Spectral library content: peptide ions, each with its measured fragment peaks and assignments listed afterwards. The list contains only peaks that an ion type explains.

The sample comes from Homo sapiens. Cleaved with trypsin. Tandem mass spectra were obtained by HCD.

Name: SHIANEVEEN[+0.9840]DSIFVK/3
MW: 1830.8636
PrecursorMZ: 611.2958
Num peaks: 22
102.055 50 Imm-E
110.072 11 Imm-H
120.081 25 Imm-F
129.103 17 y1-H2O
130.087 6 y1-NH3
147.113 40 y1
183.113 13 int SI-H2O
201.124 22 int SI
225.098 28 b2
229.119 17 int EV
246.182 10 y2
338.185 19 b3
393.251 17 y3
409.217 12 b4
523.263 19 b5
652.305 100 b6
751.378 20 b7
823.421 39 y7
880.414 16 b8
952.466 23 y8
1063.489 6 y9-H2O
1081.508 27 y9
How sure: 99%

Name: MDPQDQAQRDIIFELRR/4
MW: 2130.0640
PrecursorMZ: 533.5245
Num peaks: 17
104.053 25 Imm-M
120.081 27 Imm-F
175.119 36 y1
219.080 18 a2
222.656 29 y3 2+
226.119 12 int PQ
247.075 20 b2
341.147 6 int DPQ
472.007 54 y15 4+
472.257 52 y15 4+ M+1
473.796 22 y7 2+
515.627 29 y12 3+
553.969 26 y13 3+
596.656 35 y14 3+
629.007 100 y15 3+
667.349 10 y16 3+
821.938 6 y13-NH3 2+
How sure: 99%